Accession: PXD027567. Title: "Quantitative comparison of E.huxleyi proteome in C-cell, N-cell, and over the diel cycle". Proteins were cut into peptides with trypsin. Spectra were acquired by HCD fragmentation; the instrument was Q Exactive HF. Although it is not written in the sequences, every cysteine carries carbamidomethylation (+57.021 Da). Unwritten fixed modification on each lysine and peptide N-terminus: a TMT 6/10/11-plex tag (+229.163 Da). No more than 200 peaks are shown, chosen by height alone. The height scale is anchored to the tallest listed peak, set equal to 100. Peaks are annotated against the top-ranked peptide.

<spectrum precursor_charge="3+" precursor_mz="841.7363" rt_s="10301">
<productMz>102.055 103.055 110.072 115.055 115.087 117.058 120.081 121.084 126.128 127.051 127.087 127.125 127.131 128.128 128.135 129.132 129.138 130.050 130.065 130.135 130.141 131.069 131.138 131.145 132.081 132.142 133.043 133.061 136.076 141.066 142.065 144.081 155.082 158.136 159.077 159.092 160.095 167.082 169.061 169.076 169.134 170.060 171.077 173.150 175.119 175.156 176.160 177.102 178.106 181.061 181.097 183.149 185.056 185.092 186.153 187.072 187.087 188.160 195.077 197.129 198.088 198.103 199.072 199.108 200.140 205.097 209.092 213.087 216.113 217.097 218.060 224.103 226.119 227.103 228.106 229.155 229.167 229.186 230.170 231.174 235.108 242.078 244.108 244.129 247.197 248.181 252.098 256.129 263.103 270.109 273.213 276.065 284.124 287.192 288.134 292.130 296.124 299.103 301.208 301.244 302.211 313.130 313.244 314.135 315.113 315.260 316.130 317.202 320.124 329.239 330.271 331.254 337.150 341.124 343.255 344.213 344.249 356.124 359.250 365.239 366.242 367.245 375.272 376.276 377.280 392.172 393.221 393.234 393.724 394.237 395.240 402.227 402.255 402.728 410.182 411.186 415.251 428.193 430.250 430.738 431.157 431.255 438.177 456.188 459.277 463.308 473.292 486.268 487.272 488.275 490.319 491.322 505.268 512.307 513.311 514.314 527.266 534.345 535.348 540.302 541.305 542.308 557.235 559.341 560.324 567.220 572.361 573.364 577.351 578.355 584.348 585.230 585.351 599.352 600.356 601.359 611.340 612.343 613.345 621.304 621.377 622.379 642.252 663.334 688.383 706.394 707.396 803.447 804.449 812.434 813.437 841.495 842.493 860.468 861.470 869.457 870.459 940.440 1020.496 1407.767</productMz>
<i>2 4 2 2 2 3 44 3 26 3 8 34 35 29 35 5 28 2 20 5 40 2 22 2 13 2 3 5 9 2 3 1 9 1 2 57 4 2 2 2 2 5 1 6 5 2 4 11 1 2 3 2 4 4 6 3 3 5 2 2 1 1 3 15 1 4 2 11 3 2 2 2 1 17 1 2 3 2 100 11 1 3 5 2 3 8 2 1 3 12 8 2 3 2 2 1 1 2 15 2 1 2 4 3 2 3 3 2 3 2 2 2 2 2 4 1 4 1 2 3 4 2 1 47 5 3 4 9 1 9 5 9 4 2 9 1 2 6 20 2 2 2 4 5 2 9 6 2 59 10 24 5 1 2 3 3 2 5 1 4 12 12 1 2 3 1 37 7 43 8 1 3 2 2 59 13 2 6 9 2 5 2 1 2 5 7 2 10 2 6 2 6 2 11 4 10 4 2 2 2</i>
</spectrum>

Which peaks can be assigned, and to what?
102.055 E immonium, 120.081 F immonium, 121.084 F immonium iso1, 126.128 reporter ion, 127.087 int(GP-CO), 127.125 reporter ion, 127.131 reporter ion, 128.128 reporter ion, 128.135 reporter ion, 129.132 reporter ion, 129.138 reporter ion, 130.135 reporter ion, 130.141 reporter ion, 131.138 reporter ion, 131.145 reporter ion, 132.142 reporter ion iso1, 133.043 C(cam) immonium, 155.082 int(GP), 159.077 int(EG-CO), 159.092 W immonium, 160.095 W immonium iso1, 169.061 int(EG-H2O), 177.102 int(GF-CO), 178.106 int(GF-CO) iso1, 185.092 int(PD-CO), 187.072 int(EG), 199.108 int(PE-CO), 205.097 int(GF), 209.092 int(PE-H2O), 213.087 int(PD), 216.113 int(GW-CO), 218.060 int(CG), 227.103 int(PE), 228.106 int(PE) iso1, 230.170 intact tag, 231.174 intact tag iso1, 235.108 int(FD-CO), 244.108 int(GW), 263.103 int(FD), 270.109 int(PDG), 273.213 a1, 276.065 int(DC), 284.124 int(GPE), 288.134 int(WE-CO), 296.124 int(PES-H2O), 301.208 b1, 302.211 b1 iso1, 314.135 int(PES), 315.113 int(CGP), 316.130 int(WE), 320.124 int(GFD), 359.250 y1-NH3, 376.276 y1, 377.280 y1 iso1, 393.221 y5-H2O++, 393.724 y5-H2O++ iso1, 402.227 y5++, 402.255 a2, 402.728 y5++ iso1, 430.250 b2, 430.738 y6++, 431.255 b2 iso1, 456.188 int(PDGW), 459.277 a3, 473.292 y2-NH3, 487.272 b3, 488.275 b3 iso1, 490.319 y2, 491.322 y2 iso1, 559.341 y3-H2O, 560.324 y3-NH3, 572.361 a4, 573.364 a4 iso1, 577.351 y3, 578.355 y3 iso1, 585.230 int(PDGWE), 600.356 b4, 601.359 b4 iso1, 642.252 int(PDGWEG), 688.383 y4-H2O, 706.394 y4, 707.396 y4 iso1, 803.447 y5, 804.449 y5 iso1, 812.434 b6, 813.437 b6 iso1, 860.468 y6, 861.470 y6 iso1, 869.457 b7, 870.459 b7 iso1, 1020.496 y7

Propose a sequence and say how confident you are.
- AEGIPDGWEGFDCGPESNK: near certain

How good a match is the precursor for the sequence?
The m/z calculates to 841.7336, so the error is +3.2 ppm.

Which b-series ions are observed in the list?
b1, b2, b3, b4, b6 and b7.

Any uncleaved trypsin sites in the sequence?
None were missed.

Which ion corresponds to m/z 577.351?
The peak at m/z 577.351 is assigned to y3, which represents the last 3 residues (SNK), charge 1+.